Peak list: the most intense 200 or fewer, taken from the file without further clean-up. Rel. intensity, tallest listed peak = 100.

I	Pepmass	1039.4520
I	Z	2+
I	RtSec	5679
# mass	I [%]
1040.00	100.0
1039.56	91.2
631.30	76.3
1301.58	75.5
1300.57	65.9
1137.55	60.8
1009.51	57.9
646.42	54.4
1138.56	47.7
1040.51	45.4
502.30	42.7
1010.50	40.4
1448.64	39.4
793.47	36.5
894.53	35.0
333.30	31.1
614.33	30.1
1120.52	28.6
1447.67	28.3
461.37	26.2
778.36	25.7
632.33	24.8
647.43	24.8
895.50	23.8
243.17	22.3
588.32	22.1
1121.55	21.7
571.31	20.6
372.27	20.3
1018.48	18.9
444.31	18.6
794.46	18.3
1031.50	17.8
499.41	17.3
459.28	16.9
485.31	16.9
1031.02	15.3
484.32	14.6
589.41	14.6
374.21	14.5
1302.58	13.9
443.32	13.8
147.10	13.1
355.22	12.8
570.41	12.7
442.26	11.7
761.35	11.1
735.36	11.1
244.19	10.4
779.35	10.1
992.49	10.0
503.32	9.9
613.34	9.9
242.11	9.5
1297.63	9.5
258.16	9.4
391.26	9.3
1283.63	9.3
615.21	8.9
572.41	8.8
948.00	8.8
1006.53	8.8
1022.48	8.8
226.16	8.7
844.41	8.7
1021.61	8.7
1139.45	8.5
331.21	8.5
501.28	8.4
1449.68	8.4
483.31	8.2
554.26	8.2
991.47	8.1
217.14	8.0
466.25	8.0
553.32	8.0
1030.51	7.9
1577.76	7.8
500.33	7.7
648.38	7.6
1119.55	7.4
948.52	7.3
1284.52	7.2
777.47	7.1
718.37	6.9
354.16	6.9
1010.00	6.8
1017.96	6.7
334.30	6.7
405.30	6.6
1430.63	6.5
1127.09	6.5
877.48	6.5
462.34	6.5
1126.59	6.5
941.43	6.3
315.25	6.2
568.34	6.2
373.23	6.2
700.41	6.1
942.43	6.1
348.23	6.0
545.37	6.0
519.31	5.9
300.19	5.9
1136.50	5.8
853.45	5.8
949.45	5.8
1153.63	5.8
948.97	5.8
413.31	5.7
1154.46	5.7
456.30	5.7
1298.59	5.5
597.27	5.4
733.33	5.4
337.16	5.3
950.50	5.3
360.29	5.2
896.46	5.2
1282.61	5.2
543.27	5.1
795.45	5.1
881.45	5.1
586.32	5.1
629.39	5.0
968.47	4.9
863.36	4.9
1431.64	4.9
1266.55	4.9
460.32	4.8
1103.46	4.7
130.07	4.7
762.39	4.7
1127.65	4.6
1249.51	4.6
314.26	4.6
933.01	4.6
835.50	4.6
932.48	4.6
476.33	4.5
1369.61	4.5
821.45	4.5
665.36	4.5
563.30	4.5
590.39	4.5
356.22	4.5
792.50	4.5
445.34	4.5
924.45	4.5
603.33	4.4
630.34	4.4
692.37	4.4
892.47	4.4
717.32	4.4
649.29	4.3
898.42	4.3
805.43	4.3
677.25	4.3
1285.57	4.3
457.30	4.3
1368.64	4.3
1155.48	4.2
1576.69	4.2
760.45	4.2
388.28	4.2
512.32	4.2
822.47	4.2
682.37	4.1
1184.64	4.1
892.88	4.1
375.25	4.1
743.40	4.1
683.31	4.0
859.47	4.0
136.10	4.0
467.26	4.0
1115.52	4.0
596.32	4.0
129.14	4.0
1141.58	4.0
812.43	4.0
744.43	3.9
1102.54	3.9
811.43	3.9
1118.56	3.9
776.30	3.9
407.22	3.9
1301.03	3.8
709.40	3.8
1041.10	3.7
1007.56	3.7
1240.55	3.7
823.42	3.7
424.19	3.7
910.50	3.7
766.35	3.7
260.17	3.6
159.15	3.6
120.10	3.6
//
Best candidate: (carb)-SENQEFYQDTFGQQWK
Certainty: moderate, 70%
Competing matches: anything else (very low, 30%)
Ions assigned: 631.30 = b5, 1300.57 = y10, 1137.55 = y9, 1009.51 = y8, 646.42 = y5, 1138.56 = y9 iso1, 502.30 = b4, 793.47 = y6, 894.53 = y7, 333.30 = y2, 614.33 = b5-NH3, 1447.67 = y11, 461.37 = y3, 778.36 = b6, 632.33 = b5 iso1, 647.43 = y5 iso1, 895.50 = y7 iso1, 571.31 = y4-H2O, 444.31 = y3-NH3, 794.46 = y6 iso1, 485.31 = b4-NH3, 484.32 = b4-H2O, 589.41 = y4, 374.21 = b3, 443.32 = y3-H2O, 147.10 = y1, 761.35 = b6-NH3, 779.35 = b6 iso1, 992.49 = y8-NH3, 503.32 = b4 iso1, 613.34 = b5-H2O, 242.11 = b2-H2O, 1283.63 = y10-NH3, 615.21 = b5-NH3 iso1, 572.41 = y4-H2O iso1, 1030.51 = prec-H2O++, 1119.55 = y9-H2O, 1284.52 = y10-NH3 iso1, 877.48 = y7-NH3, 462.34 = y3 iso1, 941.43 = b7, 315.25 = y2-H2O, 1282.61 = y10-H2O, 629.39 = y5-NH3, 762.39 = b6-NH3 iso1, 590.39 = y4 iso1, 445.34 = y3-NH3 iso1, 924.45 = b7-NH3, 603.33 = a5, 1285.57 = b10, 1576.69 = y12, 760.45 = b6-H2O, 1184.64 = b9, 375.25 = b3 iso1, 136.10 = Y immonium, 129.14 = y1-H2O, 260.17 = b2, 159.15 = W immonium, 120.10 = F immonium

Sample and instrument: The biological material was derived from Homo sapiens. Protease used: trypsin. The mass spectrometer used was Orbitrap Fusion Lumos, with HCD as the fragmentation method. Fragment tolerance: 0.5 m/z.